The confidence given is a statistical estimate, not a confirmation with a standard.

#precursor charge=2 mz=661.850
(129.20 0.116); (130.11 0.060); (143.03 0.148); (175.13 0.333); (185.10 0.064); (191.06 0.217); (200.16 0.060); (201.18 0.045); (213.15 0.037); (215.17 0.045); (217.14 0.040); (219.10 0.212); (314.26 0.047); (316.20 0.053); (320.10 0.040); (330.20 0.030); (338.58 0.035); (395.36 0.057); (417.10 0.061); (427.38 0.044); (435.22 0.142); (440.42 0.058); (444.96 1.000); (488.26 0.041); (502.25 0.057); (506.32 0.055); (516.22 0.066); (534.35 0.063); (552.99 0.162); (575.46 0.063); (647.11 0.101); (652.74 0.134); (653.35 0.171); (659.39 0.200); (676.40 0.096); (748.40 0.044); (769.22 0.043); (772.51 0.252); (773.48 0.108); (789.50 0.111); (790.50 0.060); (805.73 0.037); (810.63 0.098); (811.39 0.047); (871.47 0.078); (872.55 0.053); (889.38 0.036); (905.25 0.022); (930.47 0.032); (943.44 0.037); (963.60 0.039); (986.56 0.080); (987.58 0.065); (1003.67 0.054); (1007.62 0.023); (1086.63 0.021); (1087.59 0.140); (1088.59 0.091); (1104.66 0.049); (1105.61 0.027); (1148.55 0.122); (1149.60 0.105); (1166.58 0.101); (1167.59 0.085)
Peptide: SMTDVLTMLRR
Est. probability: 0.99
Mods: none
Calculated monoisotopic mass: 1321.6846 Da
Bond coverage: 7 of 10
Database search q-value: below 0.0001
Residues the ladder does not order: S1-M2, M8-R10
Assignments: {"y1": 175.13, "a2": 191.06, "b2": 219.10, "y2-17": 314.26, "b3": 320.10, "y6(2+)": 395.36, "b4-18": 417.10, "y3-17": 427.38, "b4": 435.22, "y7(2+)": 444.96, "a5": 506.32, "b5-18": 516.22, "b5": 534.35, "y9(2+)": 552.99, "y4": 575.46, "prec-18(2+)": 652.74, "y5-17": 659.39, "y5": 676.40, "b7": 748.40, "y6-17": 772.51, "y6-17 M+1": 773.48, "y6": 789.50, "y6 M+1": 790.50, "y7-17": 871.47, "y7-17 M+1": 872.55, "y8-17": 986.56, "y8": 1003.67, "y9-18": 1086.63, "y9-17": 1087.59, "y9-17 M+1": 1088.59, "y9": 1104.66, "y9 M+1": 1105.61, "b10": 1148.55, "b10 M+1": 1149.60}

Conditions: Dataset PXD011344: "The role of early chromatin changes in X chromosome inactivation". The origin of the sample is Mus musculus. Sample details: strain: TX1072 female embryonic stem cell line or derived clone; material: embryonic stem cell nuclear extract; extract: anti-FLAG immunoprecipitation, on-bead digest. The peptides result from digestion with trypsin. Measured on Orbitrap Fusion (HCD). Expect fragment mass errors of up to 0.5 m/z.